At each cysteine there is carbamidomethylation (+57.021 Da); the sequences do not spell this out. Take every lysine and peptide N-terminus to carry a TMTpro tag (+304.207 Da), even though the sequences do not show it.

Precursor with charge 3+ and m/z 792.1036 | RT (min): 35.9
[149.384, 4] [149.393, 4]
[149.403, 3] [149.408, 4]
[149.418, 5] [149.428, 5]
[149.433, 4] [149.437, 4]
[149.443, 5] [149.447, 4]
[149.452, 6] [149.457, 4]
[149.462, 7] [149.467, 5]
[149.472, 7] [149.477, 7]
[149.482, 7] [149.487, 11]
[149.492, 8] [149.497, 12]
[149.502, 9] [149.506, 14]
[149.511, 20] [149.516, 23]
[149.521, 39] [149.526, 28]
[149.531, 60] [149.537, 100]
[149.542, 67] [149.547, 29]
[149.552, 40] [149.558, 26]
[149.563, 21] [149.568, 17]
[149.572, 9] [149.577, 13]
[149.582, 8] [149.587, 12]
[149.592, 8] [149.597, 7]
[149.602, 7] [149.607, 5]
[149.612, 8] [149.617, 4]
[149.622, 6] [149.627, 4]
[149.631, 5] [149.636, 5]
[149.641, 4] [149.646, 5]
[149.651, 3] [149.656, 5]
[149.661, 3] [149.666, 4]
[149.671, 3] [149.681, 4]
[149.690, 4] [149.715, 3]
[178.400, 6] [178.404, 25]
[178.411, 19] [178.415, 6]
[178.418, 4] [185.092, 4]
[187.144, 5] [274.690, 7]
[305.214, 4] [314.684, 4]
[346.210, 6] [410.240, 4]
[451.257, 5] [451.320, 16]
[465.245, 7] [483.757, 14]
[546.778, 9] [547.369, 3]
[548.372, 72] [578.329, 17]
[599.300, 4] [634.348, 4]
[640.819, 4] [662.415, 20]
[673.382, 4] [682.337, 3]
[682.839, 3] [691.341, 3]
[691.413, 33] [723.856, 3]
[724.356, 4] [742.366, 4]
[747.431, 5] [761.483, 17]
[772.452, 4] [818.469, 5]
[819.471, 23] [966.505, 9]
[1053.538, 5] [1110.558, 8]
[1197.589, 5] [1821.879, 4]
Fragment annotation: 274.690: y2++, 305.214: tag ion, 451.320: y1, 465.245: b1, 548.372: y2, 578.329: b2, 662.415: y3, 691.413: b3, 761.483: y4, 819.471: b4, 966.505: b5, 1053.538: b6, 1110.558: b7, 1197.589: b8
Rank 1: CIIQM(+15.99)SGSTTTIVNPK
P(correct): 0.99
Molecular formula: C89[13C]14H178N22[15N]4O32S2 | Calculated monoisotopic mass: 2373.2893 Da | Cleavages seen: 12 of 15 | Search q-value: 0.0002 | Source protein: Kinesin-like protein KIF1A (KIF1A, Q12756) | Position in protein: 26-41

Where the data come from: The biological material was derived from Homo sapiens. The proteins had been digested by trypsin. The peptide ions were fragmented by HCD; the mass spectrometer was Orbitrap Fusion Lumos.